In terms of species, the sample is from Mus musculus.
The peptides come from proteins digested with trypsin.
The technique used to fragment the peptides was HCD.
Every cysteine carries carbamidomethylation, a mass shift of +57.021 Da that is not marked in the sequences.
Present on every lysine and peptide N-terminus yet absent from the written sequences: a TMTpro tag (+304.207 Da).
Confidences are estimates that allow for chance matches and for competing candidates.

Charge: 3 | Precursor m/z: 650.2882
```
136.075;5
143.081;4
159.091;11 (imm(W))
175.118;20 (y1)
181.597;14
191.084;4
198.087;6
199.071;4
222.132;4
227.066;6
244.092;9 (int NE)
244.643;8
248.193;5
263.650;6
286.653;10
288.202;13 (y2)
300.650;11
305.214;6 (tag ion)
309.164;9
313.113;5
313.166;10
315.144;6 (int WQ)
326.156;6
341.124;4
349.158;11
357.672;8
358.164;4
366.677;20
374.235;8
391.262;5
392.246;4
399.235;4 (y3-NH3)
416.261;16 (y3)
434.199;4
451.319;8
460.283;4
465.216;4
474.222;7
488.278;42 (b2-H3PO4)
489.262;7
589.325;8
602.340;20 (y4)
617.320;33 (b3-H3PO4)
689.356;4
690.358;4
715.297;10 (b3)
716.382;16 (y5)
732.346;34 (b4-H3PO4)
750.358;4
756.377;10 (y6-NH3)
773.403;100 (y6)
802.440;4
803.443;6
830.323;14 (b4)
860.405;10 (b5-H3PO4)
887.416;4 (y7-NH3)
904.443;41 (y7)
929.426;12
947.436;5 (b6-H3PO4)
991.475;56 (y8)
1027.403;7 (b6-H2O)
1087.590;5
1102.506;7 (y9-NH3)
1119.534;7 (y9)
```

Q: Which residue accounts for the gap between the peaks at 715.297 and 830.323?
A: The gap comes to 115.026. The residue that fits is aspartate (D), residue mass 115.027.

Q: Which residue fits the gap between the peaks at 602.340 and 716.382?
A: With a residue mass of 114.043, asparagine (N) matches the gap of 114.042.

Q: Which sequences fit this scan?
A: S[Phospho]NEDQSMGNWQIR
Match confidence: 0.99
Other candidates: none in contention